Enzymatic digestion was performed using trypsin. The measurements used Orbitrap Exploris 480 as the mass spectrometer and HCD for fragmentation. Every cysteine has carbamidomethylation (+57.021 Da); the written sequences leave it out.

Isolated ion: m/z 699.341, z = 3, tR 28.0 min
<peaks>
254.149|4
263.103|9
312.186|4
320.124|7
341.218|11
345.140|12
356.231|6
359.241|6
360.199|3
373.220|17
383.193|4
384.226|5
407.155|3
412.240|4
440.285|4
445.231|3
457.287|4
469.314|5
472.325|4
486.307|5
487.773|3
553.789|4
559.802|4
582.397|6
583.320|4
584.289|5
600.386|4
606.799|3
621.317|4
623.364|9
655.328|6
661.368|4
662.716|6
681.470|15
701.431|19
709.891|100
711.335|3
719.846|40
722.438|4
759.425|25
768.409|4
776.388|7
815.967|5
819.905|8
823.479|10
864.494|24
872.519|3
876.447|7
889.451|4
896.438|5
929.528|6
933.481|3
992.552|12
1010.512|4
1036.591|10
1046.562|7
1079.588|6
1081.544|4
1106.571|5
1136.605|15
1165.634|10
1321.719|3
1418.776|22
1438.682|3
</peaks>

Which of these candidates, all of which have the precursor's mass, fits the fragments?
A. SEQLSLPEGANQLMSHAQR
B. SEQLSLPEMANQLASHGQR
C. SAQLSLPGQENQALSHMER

The answer is SEQLSLPEMANQLASHGQR, option B. Count the b and y ions that match: 7 for A, 13 for B and 0 for C.

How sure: 0.99
Fragment assignments: 345.140 b3+, 360.199 y3+, 584.289 y5+, 606.799 y11++, 655.328 y6+, 711.335 y13-NH3++, 719.846 y13++, 768.409 y7+, 776.388 y14++, 819.905 y15++, 876.447 y16++, 1010.512 y9+, 1081.544 y10+, 1438.682 y13+